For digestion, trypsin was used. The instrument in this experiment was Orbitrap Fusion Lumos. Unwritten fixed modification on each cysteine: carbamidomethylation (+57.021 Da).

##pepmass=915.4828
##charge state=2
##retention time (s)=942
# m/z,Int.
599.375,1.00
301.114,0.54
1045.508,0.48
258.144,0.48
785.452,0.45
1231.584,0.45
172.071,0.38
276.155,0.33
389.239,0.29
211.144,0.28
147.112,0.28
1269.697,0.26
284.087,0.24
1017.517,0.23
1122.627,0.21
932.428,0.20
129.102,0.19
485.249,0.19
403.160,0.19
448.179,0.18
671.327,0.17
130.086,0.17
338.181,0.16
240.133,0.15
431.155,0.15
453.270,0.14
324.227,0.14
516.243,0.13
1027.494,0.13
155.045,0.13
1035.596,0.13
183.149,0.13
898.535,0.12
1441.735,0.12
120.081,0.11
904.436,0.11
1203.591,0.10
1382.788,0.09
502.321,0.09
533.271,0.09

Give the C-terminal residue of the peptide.
K = lysine.

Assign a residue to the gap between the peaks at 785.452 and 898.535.
The spacing comes out at 113.083. That corresponds to leucine or isoleucine (L/I), residue mass 113.084.

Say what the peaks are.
[(120.081, "immonium F"), (129.102, "y1-H2O"), (130.086, "y1-NH3"), (147.112, "y1"), (155.045, "b2-NH3"), (172.071, "b2"), (183.149, "internal-PL-CO"), (211.144, "internal-PL"), (258.144, "y2-H2O"), (276.155, "y2"), (284.087, "b3-NH3"), (301.114, "b3"), (324.227, "internal-PLI"), (338.181, "internal-SHL"), (389.239, "y3"), (431.155, "b4-NH3"), (448.179, "b4"), (453.270, "internal-PLIE"), (485.249, "internal-LFSH"), (502.321, "y4"), (599.375, "y5"), (785.452, "y6"), (898.535, "y7"), (932.428, "b8"), (1017.517, "a9"), (1027.494, "b9-H2O"), (1035.596, "y8"), (1045.508, "b9"), (1122.627, "y9"), (1203.591, "a10"), (1231.584, "b10"), (1269.697, "y10"), (1382.788, "y11"), (1441.735, "b12")]

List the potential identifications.
GNEFLFSHLWPLIEK, 99%